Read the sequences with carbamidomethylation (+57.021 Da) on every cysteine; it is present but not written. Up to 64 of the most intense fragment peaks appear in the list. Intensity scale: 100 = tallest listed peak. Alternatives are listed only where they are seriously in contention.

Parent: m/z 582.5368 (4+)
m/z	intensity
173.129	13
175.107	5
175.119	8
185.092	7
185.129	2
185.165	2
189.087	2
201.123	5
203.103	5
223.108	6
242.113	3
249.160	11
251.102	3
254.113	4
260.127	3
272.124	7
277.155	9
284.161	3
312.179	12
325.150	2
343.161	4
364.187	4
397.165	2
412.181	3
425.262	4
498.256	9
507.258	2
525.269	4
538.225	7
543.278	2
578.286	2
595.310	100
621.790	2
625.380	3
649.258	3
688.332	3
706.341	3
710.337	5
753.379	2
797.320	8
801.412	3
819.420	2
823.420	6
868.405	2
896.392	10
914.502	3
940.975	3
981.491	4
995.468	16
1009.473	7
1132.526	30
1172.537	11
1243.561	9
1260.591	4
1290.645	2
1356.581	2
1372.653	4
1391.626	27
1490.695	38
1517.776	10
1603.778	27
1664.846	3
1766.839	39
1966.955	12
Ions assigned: 175.119 y(1), 312.179 y(2), 498.256 y(3), 595.310 y(4), 710.337 y(5), 823.420 y(6), 995.468 y(8), 1132.526 y(9), 1260.591 y(10), 1391.626 y(11), 1490.695 y(12), 1603.778 y(13), 1766.839 y(14), 1966.955 y(16), 260.127 b(3), 1243.561 y(10)-NH3, 621.790 y(10)-H2O 2+, 242.113 b(3)-H2O, 343.161 b(4)-H2O, 543.278 b(6)-H2O, 706.341 b(7)-H2O, 819.420 b(8)-H2O, 1372.653 b(13)-NH3, 173.129 internal-SI-CO, 175.107 internal-TT-CO, 185.092 internal-TT-H2O, 189.087 internal-TS, 201.123 internal-SI, 203.103 internal-TT, 249.160 internal-IY-CO, 277.155 internal-IY, 364.187 internal-SIY, 397.165 internal-MQH
Ranked matches:
1. SATTSIYLVMQHGDIDPWHR 0.99
Modifications: none
Error: +0.7 ppm
Matched intensity: 76%
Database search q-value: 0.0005
Protein's organism: Nematostella vectensis
Order taken from the database: S1-T3, S5-I6, G13-D14

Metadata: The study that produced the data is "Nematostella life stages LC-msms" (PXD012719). This sample is of Nematostella vectensis origin. The proteins underwent trypsin digestion. Measurements were performed with Q Exactive as the instrument. The software merged each recognised isotope cluster into one peak at charge 1.